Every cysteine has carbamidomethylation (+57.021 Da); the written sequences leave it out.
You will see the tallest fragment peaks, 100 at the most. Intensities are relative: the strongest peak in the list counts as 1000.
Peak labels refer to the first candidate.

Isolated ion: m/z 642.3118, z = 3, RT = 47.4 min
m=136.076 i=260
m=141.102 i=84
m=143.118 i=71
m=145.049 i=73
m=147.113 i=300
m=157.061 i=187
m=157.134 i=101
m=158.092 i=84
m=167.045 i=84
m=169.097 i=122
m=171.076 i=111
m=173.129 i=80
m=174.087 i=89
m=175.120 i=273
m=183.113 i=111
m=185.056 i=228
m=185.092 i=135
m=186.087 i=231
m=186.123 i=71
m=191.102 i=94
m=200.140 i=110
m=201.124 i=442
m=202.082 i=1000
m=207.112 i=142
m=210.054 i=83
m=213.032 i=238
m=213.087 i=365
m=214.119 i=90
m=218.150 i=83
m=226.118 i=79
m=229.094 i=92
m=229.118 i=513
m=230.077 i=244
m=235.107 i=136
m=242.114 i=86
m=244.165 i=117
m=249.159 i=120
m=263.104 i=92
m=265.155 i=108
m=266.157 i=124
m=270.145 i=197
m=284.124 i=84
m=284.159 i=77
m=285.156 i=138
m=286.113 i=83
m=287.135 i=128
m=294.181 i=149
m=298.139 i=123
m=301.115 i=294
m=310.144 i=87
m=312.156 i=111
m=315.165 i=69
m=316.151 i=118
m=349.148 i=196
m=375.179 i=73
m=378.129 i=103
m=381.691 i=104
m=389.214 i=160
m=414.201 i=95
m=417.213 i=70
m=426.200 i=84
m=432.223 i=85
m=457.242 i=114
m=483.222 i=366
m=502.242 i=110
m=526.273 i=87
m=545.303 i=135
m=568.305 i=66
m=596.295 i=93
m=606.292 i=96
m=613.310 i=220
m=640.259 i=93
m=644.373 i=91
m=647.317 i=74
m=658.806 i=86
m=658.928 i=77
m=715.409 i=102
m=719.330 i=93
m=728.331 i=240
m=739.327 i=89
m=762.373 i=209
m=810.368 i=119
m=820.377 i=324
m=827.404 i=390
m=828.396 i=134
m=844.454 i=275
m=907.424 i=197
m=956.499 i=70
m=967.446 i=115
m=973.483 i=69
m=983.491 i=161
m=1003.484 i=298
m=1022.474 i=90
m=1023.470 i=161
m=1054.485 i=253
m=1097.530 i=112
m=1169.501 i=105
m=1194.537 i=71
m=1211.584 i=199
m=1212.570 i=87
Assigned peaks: 147.113 = y1 | 174.087 = a2 | 185.056 = b2-NH3 | 202.082 = b2 | 285.156 = NAV internal | 286.113 = NNG internal | 298.139 = b3-NH3 | 301.115 = DNA internal | 315.165 = b3 | 389.214 = y3 | 414.201 = y7++ | 526.273 = y4 | 606.292 = y11++ | 613.310 = y5 | 647.317 = y12-NH3++ | 728.331 = y6 | 810.368 = b8-H2O | 827.404 = y7 | 828.396 = b8 | 983.491 = y9 | 1097.530 = y10 | 1194.537 = y11-NH3 | 1211.584 = y11
Candidates, best first:
#1 SNIDNAVNNGVVDSHNQK: 99%
Precursor error: +5.2 ppm | Intensity explained: 29% | Cleavages seen: 11 of 17 | Precursor neutral mass: 1923.914 Da

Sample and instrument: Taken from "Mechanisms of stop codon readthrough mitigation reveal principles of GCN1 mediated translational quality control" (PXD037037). Species listed for the study: Caenorhabditis elegans and Homo sapiens. For digestion, trypsin was used. Instrument: Q Exactive HF; fragmentation: HCD.